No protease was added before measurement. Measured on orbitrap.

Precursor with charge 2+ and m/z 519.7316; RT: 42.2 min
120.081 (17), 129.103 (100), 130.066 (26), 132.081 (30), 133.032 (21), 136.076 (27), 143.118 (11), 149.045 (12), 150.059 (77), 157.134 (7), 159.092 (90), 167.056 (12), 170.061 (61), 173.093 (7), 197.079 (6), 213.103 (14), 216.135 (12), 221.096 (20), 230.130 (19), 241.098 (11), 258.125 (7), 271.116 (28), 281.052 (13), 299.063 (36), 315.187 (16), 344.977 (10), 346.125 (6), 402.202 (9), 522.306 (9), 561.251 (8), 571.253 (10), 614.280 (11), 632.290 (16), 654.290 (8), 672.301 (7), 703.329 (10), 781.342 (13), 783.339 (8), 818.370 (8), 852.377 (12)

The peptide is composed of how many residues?
Length: 9 residues.

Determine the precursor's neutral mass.
From (m/z − 1.00728) × 2 we get 1037.449 Da.

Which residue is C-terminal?
Methionine (M)

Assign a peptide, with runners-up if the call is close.
WASKDTEAM
Match confidence: confident, 99%
Other candidates: none in contention

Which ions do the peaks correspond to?
y1 at 150.059, immonium W at 159.092, y2 at 221.096, a2 at 230.130, b2 at 258.125, DTE internal at 346.125, ASKD internal at 402.202, b5-NH3 at 571.253, b6-NH3 at 672.301, y7 at 781.342, b7 at 818.370, y8 at 852.377

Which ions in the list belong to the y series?
y1, y2, y7 and y8.